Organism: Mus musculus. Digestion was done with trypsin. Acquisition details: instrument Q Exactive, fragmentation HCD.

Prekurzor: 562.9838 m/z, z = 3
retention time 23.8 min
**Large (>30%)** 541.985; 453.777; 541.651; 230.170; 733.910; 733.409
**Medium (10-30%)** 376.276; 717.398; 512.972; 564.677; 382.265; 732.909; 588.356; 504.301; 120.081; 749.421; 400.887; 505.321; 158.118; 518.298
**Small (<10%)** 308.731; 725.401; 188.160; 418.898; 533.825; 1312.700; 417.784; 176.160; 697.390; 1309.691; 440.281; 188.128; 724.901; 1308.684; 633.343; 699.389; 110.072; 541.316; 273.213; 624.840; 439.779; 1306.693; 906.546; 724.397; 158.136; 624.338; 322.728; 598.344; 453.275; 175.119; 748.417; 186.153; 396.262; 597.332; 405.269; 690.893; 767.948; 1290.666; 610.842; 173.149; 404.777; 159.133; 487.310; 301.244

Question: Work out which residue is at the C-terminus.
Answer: Lysine, K.

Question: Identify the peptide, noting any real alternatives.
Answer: (+229.16)-GK(+229.16)FDEM(+15.99)EK(+229.16), 99%

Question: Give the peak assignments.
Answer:
ion	m/z
y1	376.276
y2	505.321
b2++	322.728
b3++	396.262
b4	906.546
b4++	453.777
b5++	518.298
y2-H2O	487.310
y3-CH4SO	588.356
y4-CH4SO	717.398
precursor-CH4SO+++	541.651
imm F	120.081
whole tag	230.170
precursor-CH4SO+++ 13C	541.985

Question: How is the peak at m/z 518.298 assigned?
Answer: Identity of m/z 518.298: b5++ - the first 5 residues (GKFDE), charge 2+.

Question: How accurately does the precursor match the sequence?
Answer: The m/z calculates to 562.9828, so the error is +1.7 ppm.